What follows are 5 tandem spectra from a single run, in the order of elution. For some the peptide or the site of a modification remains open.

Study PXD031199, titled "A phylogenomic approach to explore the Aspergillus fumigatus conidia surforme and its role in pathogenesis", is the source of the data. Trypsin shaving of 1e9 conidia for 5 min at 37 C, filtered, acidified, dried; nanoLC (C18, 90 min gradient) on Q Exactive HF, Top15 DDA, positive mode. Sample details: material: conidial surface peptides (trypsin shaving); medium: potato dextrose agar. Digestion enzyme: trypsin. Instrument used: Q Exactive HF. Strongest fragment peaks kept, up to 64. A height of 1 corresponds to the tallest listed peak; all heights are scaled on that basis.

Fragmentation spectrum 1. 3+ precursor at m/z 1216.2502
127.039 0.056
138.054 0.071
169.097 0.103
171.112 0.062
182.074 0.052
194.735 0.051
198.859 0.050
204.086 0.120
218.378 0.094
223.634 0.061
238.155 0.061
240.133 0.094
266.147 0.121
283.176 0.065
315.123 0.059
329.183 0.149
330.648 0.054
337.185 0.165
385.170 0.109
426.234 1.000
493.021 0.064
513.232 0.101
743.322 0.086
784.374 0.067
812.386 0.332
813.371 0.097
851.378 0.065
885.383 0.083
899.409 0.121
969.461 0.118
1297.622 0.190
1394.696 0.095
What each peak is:
329.183  y4
426.234  y5 +P
171.112  b2 +VA
1297.622  b13
1394.696  b14 +P
240.133  int AAP
266.147  int PPA
283.176  int PGK
337.185  int PPAA
385.170  int PTGE
513.232  int PTGEQ
Likeliest peptide: VAIDSPGKEDDAVPTGEQTEAAAPAAKEQENTPPAAA - 60%

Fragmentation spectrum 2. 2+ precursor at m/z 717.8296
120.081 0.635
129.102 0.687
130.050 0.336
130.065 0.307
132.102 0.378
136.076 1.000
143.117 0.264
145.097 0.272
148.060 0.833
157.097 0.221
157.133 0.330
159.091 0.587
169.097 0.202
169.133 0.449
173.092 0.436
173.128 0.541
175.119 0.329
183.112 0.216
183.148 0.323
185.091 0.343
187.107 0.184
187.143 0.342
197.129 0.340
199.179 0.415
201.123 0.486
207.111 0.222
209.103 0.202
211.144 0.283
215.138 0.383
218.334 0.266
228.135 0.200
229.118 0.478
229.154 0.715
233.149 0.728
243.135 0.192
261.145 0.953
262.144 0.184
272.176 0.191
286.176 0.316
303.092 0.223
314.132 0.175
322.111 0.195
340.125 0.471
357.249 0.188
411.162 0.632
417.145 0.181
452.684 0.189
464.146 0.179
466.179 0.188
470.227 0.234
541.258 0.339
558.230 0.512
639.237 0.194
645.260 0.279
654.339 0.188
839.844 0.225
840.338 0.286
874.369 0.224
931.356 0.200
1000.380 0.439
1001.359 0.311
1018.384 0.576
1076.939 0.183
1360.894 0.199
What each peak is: nothing assigned
Likeliest peptide: unassigned

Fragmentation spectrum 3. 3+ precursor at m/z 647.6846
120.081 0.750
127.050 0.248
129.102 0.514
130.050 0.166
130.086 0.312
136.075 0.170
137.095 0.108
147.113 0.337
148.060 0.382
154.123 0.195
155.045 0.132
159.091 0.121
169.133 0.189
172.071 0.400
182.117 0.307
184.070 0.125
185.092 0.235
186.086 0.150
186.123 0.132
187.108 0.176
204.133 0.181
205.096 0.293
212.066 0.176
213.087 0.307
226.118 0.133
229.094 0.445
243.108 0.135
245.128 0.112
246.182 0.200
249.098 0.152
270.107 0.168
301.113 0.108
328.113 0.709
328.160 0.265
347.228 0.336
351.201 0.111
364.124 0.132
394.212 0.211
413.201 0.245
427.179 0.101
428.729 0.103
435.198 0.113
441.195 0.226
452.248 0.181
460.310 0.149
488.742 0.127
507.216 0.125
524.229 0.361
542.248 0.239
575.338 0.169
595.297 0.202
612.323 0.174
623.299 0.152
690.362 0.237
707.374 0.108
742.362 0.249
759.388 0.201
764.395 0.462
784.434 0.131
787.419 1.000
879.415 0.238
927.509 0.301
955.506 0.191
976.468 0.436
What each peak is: nothing assigned
Likeliest peptide: no peptide assigned

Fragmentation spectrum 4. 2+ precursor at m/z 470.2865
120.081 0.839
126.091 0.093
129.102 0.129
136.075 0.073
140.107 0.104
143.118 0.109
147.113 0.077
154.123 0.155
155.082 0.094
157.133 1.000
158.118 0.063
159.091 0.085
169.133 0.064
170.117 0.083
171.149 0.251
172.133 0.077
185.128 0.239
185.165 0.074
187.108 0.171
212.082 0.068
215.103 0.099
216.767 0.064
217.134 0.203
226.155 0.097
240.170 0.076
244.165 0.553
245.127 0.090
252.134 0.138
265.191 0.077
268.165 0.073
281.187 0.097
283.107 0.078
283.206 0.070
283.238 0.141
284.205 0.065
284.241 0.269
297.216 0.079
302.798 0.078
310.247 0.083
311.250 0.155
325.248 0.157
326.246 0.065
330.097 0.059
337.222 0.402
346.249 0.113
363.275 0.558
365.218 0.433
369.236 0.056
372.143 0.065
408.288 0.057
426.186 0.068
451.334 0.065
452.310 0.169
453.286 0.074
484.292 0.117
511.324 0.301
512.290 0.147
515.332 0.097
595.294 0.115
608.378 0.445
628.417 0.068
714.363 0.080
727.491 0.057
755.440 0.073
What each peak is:
147.113  y1 +K
244.165  y2 +P
511.324  y5 +PGI
608.378  y6 +P
755.440  y7 +F
185.128  b2 +AI
129.102  y1-H2O
226.155  y2-H2O
157.133  a2
252.134  int PPG
268.165  int PGI
365.218  int PPGI
120.081  imm F
Likeliest peptide: AIFPPGIPK - 80%

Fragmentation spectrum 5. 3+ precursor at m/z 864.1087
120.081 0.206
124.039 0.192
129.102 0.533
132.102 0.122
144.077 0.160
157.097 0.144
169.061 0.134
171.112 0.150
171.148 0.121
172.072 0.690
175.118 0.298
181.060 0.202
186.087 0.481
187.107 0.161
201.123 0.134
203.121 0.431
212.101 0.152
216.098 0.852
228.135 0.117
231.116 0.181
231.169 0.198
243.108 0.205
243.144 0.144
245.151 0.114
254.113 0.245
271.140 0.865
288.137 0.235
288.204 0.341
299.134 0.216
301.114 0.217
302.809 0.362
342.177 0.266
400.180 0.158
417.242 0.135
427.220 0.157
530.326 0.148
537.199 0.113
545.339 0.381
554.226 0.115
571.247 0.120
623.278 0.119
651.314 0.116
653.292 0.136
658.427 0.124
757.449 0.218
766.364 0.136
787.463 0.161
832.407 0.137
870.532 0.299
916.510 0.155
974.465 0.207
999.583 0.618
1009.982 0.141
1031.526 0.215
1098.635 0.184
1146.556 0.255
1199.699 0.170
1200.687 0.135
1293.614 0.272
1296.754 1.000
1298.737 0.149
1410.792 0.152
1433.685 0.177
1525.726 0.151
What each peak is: nothing assigned
Likeliest peptide: unidentified